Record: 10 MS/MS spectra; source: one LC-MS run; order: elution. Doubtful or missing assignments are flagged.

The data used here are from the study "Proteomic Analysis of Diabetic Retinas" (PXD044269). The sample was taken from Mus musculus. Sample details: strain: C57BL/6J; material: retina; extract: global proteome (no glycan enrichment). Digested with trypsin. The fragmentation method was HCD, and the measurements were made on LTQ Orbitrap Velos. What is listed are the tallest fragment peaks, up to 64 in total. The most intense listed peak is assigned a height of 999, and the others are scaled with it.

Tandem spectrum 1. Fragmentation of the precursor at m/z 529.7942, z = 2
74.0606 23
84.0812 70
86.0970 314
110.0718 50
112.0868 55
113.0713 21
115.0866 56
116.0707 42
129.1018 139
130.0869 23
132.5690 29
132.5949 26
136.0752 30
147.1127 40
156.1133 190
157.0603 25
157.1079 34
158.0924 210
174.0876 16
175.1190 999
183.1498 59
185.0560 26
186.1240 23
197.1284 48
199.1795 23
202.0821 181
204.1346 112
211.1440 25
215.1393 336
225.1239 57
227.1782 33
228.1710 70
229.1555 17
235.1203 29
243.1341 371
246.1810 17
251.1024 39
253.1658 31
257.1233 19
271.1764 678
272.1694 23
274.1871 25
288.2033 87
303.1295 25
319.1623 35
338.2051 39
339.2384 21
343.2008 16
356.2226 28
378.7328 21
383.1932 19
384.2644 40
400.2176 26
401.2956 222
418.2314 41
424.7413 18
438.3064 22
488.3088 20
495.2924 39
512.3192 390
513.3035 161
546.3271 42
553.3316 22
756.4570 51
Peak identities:
| m/z | ion |
|---|---|
| 147.1127 | y1 |
| 204.1346 | y2 |
| 319.1623 | y3 |
| 418.2314 | y4 |
| 546.3271 | y5 |
| 756.4570 | y7 |
| 378.7328 | y7++ |
| 202.0821 | b2 |
| 303.1295 | b3 |
| 129.1018 | y1-H2O |
| 130.0869 | y1-NH3 |
| 186.1240 | y2-H2O |
| 400.2176 | y4-H2O |
| 185.0560 | b2-NH3 |
| 174.0876 | a2 |
| 74.0606 | immonium T |
| 84.0812 | immonium K-NH3 |
| 86.0970 | immonium L/I |
Proposed peptide: SNTPIKVDGK (confidence 99%)
Mass error: -2.8 ppm

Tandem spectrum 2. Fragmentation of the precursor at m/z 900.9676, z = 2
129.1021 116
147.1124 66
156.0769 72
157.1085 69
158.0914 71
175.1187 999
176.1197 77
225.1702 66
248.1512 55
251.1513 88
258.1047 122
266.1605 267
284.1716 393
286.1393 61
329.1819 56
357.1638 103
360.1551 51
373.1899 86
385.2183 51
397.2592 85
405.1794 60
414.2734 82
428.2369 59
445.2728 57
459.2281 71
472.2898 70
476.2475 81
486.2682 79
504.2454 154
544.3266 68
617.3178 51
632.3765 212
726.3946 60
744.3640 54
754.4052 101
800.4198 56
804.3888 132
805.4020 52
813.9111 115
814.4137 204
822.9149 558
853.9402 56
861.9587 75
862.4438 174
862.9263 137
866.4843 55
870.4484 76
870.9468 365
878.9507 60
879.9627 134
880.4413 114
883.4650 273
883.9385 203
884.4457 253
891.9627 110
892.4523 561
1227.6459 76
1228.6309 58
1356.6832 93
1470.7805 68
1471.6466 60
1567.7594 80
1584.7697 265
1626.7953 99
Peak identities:
| m/z | ion |
|---|---|
| 175.1187 | y1 |
| 804.3888 | y6 |
| 822.9149 | y14++ |
| 1227.6459 | b11 |
| 1356.6832 | b12 |
| 1626.7953 | b14 |
| 813.9111 | b14++ |
| 157.1085 | y1-H2O |
| 158.0914 | y1-NH3 |
| 428.2369 | y3-NH3 |
| 814.4137 | y14-NH3++ |
| 866.4843 | b8-NH3 |
| 805.4020 | b14-NH3++ |
| 891.9627 | precursor-H2O++ |
| 892.4523 | precursor-NH3++ |
| 286.1393 | internal GVE |
| 329.1819 | internal LSQ |
Proposed peptide: RLSQIGVENTEENRR (confidence 90%)
Mass error: -1.8 ppm

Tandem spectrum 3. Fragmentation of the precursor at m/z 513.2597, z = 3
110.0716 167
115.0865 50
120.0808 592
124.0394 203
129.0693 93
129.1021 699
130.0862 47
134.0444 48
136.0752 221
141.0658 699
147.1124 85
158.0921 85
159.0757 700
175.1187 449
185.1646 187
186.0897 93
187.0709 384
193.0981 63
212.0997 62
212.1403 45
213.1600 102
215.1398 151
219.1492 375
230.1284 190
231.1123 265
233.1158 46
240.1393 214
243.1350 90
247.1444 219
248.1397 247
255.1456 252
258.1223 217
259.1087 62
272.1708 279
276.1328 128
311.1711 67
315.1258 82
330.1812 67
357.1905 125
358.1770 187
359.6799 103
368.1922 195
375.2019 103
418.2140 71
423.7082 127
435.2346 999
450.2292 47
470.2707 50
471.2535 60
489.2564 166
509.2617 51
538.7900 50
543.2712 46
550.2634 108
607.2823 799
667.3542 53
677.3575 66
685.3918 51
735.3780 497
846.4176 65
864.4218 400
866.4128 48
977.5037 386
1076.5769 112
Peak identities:
| m/z | ion |
|---|---|
| 175.1187 | y1 |
| 272.1708 | y2 |
| 435.2346 | y3 |
| 550.2634 | y4 |
| 607.2823 | y5 |
| 735.3780 | y6 |
| 368.1922 | y6++ |
| 864.4218 | y7 |
| 977.5037 | y8 |
| 489.2564 | y8++ |
| 1076.5769 | y9 |
| 538.7900 | y9++ |
| 187.0709 | b2 |
| 315.1258 | b3 |
| 158.0921 | y1-NH3 |
| 255.1456 | y2-NH3 |
| 359.6799 | y6-NH3++ |
| 846.4176 | y7-H2O |
| 423.7082 | y7-H2O++ |
| 667.3542 | y11-H2O++ |
| 543.2712 | b10-H2O++ |
| 159.0757 | a2 |
| 185.1646 | internal VL-CO |
| 213.1600 | internal VL |
| 215.1398 | internal LE-CO |
| 219.1492 | internal FV-CO |
| 243.1350 | internal LE |
| 247.1444 | internal FV |
| 248.1397 | internal QF-CO |
| 276.1328 | internal QF |
| 375.2019 | internal QFV |
| 120.0808 | immonium F |
| 136.0752 | immonium Y |
Proposed peptide: GEQFVLEKGDYPR (confidence 99%)
Mass error: +0.0 ppm

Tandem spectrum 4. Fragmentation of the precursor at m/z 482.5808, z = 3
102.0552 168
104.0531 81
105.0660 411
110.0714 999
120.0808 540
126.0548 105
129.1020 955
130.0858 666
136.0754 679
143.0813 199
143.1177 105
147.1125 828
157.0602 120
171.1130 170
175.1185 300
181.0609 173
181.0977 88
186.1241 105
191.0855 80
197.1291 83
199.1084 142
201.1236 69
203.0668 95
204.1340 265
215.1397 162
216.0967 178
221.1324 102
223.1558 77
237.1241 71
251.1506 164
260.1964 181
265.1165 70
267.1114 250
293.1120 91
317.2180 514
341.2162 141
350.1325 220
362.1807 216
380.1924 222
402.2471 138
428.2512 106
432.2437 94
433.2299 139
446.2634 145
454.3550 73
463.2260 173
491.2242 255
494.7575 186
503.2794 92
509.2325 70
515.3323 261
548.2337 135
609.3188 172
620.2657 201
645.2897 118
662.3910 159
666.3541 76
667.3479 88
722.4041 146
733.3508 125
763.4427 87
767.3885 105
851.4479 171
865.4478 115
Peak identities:
| m/z | ion |
|---|---|
| 147.1125 | y1 |
| 260.1964 | y2 |
| 317.2180 | y3 |
| 446.2634 | y4 |
| 609.3188 | y5 |
| 722.4041 | y6 |
| 851.4479 | y7 |
| 494.7575 | y8++ |
| 216.0967 | b2 |
| 129.1020 | y1-H2O |
| 130.0858 | y1-NH3 |
| 428.2512 | y4-H2O |
| 350.1325 | internal YEG |
| 362.1807 | internal ELH-H2O |
| 380.1924 | internal ELH |
| 509.2325 | internal ELHE |
| 102.0552 | immonium E |
| 110.0714 | immonium H |
| 136.0754 | immonium Y |
Proposed peptide: SQELHELYEGLK (confidence 99%)
Mass error: +0.5 ppm

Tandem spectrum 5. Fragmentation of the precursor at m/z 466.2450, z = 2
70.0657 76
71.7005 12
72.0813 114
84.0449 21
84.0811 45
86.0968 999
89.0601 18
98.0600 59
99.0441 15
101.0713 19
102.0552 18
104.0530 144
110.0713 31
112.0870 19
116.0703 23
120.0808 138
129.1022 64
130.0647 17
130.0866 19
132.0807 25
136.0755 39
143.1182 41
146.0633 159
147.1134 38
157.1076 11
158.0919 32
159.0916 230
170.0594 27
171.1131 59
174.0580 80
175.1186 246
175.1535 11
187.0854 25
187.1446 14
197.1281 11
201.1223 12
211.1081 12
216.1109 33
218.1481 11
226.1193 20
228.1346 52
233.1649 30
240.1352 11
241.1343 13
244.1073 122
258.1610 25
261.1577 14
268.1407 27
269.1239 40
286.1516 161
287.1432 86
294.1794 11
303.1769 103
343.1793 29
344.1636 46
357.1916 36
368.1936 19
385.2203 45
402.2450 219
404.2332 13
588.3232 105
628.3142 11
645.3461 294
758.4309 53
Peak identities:
| m/z | ion |
|---|---|
| 175.1186 | y1 |
| 303.1769 | y2 |
| 402.2450 | y3 |
| 588.3232 | y4 |
| 645.3461 | y5 |
| 758.4309 | y6 |
| 174.0580 | b1 |
| 287.1432 | b2 |
| 344.1636 | b3 |
| 157.1076 | y1-H2O |
| 158.0919 | y1-NH3 |
| 286.1516 | y2-NH3 |
| 385.2203 | y3-NH3 |
| 628.3142 | y5-NH3 |
| 146.0633 | a1 |
| 143.1182 | internal LG-CO |
| 171.1131 | internal LG |
| 216.1109 | internal GW-CO |
| 228.1346 | internal VQ |
| 244.1073 | internal GW |
| 357.1916 | internal LGW |
| 72.0813 | immonium V |
| 84.0449 | immonium Q-NH3 |
| 86.0968 | immonium L/I |
| 101.0713 | immonium Q |
| 104.0530 | immonium M |
| 112.0870 | immonium R-NH3 |
| 159.0916 | immonium W |
Proposed peptide: [+42.0106]-MLGWVQR (confidence 99%)
Mass error: +1.0 ppm

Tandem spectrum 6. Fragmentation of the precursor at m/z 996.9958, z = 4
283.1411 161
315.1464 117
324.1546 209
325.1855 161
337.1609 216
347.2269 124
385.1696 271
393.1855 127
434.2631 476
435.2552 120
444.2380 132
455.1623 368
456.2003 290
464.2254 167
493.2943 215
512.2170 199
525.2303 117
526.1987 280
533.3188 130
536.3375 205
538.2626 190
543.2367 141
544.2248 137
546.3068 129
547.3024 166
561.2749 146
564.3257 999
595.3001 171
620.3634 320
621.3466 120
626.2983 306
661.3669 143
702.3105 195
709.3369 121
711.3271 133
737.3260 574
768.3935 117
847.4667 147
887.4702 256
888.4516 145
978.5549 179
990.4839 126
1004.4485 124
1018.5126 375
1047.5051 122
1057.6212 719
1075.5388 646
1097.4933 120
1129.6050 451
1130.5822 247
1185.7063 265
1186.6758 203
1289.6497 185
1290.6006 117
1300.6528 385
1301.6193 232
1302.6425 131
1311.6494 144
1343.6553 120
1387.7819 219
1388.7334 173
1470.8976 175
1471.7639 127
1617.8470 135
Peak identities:
| m/z | ion |
|---|---|
| 347.2269 | y3 |
| 434.2631 | y4 |
| 533.3188 | y5 |
| 620.3634 | y6 |
| 1057.6212 | y10 |
| 1185.7063 | y11 |
| 1387.7819 | y13 |
| 493.2943 | b4 |
| 564.3257 | b5 |
| 661.3669 | b6 |
| 887.4702 | b8 |
| 444.2380 | b8++ |
| 1018.5126 | b9 |
| 1075.5388 | b10 |
| 538.2626 | b10++ |
| 1300.6528 | b12 |
| 546.3068 | b5-H2O |
| 547.3024 | b5-NH3 |
| 1290.6006 | b23-H2O++ |
| 283.1411 | internal GPQ |
| 315.1464 | internal WQ |
| 324.1546 | internal PPE |
| 325.1855 | internal PLN |
| 337.1609 | internal QHA |
| 385.1696 | internal PSAE |
| 512.2170 | internal PPEMG |
| 543.2367 | internal PSAEAS |
Proposed peptide: KVQHAPPEMGPQPSAEASWQFFM[+15.9949]SDKPLNLSVSLSK (confidence 90%)
Mass error: -0.2 ppm

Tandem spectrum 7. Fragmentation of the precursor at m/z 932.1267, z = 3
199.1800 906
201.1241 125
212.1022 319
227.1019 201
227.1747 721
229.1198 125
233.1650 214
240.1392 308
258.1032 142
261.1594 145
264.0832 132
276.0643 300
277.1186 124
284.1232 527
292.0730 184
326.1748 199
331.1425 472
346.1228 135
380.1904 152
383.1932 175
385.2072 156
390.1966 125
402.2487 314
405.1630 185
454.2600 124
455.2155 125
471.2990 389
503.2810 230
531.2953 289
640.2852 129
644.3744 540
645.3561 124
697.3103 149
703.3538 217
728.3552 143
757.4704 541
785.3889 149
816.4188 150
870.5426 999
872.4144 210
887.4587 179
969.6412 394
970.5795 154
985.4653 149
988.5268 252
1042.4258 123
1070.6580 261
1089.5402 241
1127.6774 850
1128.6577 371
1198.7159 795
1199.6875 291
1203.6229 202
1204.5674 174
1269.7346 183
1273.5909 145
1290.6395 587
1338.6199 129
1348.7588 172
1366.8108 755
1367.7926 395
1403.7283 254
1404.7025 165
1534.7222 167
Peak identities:
| m/z | ion |
|---|---|
| 471.2990 | y4 |
| 785.3889 | y7 |
| 872.4144 | y8 |
| 227.1747 | b2 |
| 454.2600 | y4-NH3 |
| 199.1800 | a2 |
Proposed peptide: IIIFEQENFQGHSHELSGPC[+57.0215]PNLK (confidence 60%); none of these (confidence 40%)

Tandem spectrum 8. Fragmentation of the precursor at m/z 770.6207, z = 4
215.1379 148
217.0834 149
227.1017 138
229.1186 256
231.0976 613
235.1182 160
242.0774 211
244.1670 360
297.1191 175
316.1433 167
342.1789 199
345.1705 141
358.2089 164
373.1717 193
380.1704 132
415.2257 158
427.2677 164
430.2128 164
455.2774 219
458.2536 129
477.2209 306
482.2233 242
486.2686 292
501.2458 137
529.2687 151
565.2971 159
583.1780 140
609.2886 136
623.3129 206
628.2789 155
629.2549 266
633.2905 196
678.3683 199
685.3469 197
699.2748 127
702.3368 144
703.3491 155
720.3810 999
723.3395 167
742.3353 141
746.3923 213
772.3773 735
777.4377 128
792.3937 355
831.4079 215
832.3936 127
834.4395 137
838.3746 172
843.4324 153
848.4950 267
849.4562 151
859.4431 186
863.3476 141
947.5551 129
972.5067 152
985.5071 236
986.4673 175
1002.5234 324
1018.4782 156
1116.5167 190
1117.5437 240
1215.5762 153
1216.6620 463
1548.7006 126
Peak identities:
| m/z | ion |
|---|---|
| 244.1670 | y2 |
| 358.2089 | y3 |
| 415.2257 | y4 |
| 486.2686 | y5 |
| 720.3810 | y7 |
| 985.5071 | y9 |
| 1116.5167 | b19++ |
| 703.3491 | y7-NH3 |
| 831.4079 | y8-NH3 |
Proposed peptide: TVLDSGISELMTHMWFVM[+15.9949]HQPHAGNPK (confidence 45%); TVLDSGISELMTHM[+15.9949]WFVMHQPHAGNPK (confidence 25%); TVLDSGISELM[+15.9949]THMWFVMHQPHAGNPK (confidence 20%)

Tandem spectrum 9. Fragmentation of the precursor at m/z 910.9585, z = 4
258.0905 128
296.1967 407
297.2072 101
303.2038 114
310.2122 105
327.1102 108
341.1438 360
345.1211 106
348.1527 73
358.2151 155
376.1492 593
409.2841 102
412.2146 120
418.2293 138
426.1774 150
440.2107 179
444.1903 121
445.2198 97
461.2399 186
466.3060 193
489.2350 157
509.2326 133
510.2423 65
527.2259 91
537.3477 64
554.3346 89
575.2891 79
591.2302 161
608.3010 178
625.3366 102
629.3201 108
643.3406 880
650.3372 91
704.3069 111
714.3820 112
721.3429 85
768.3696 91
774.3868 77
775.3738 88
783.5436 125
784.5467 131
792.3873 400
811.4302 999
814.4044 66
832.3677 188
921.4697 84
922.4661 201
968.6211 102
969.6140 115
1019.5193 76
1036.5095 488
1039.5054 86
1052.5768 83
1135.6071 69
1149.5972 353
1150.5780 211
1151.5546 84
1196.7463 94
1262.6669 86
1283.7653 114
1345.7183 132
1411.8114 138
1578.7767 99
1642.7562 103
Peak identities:
| m/z | ion |
|---|---|
| 303.2038 | y3 |
| 418.2293 | y4 |
| 643.3406 | y6 |
| 714.3820 | y7 |
| 811.4302 | y8 |
| 1052.5768 | y10 |
| 629.3201 | b6 |
| 792.3873 | b7 |
| 445.2198 | b8++ |
| 1036.5095 | b9 |
| 1149.5972 | b10 |
| 575.2891 | b10++ |
| 1262.6669 | b11 |
| 625.3366 | y6-H2O |
| 921.4697 | y9-H2O |
| 922.4661 | y9-NH3 |
| 461.2399 | y9-H2O++ |
| 1135.6071 | y11-CH4SO |
| 774.3868 | b7-H2O |
| 775.3738 | b7-NH3 |
| 510.2423 | b9-NH3++ |
| 1345.7183 | b12-H2O |
| 258.0905 | internal PC[+57.0215] |
| 327.1102 | internal PC[+57.0215]S-H2O |
| 341.1438 | internal PQD |
| 345.1211 | internal PC[+57.0215]S |
| 358.2151 | internal PFL |
| 376.1492 | internal PDY |
| 440.2107 | internal PQDV |
| 444.1903 | internal PC[+57.0215]SV |
| 489.2350 | internal PDYL |
| 509.2326 | internal PAPQD |
| 591.2302 | internal PC[+57.0215]SVM[+15.9949] |
| 608.3010 | internal PAPQDV |
| 704.3069 | internal PC[+57.0215]SVM[+15.9949]L |
Proposed peptide: KLGDNTYPFLLTFPDYLPC[+57.0215]SVM[+15.9949]LQPAPQDVGK (confidence 90%)
Mass error: +1.5 ppm

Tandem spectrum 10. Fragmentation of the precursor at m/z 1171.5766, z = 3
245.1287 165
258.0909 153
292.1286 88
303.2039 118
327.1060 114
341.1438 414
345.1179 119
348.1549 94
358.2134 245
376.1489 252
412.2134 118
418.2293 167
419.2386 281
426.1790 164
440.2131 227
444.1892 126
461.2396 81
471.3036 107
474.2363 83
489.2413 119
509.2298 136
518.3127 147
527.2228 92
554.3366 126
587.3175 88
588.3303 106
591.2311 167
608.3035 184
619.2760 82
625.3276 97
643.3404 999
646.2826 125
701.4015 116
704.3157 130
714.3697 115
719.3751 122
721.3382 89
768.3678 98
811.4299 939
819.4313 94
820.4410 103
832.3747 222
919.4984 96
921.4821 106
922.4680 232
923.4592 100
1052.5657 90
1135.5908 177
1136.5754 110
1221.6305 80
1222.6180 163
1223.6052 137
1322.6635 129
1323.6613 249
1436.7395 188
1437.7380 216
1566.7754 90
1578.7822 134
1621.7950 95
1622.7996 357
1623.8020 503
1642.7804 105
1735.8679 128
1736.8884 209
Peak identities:
| m/z | ion |
|---|---|
| 303.2039 | y3 |
| 418.2293 | y4 |
| 643.3404 | y6 |
| 714.3697 | y7 |
| 811.4299 | y8 |
| 1052.5657 | y10 |
| 1642.7804 | y15 |
| 625.3276 | y6-H2O |
| 921.4821 | y9-H2O |
| 922.4680 | y9-NH3 |
| 461.2396 | y9-H2O++ |
| 1578.7822 | y15-CH4SO |
| 646.2826 | b6-H2O |
| 341.1438 | internal PQD |
| 358.2134 | internal PFL |
| 376.1489 | internal PDY |
| 440.2131 | internal PQDV |
| 444.1892 | internal PC[+57.0215]SV |
| 608.3035 | internal PAPQDV |
Proposed peptide: LGDNTYPFLLTFPDYLPC[+57.0215]SVM[+15.9949]LQPAPQDVGK (confidence 60%); none of these (confidence 40%)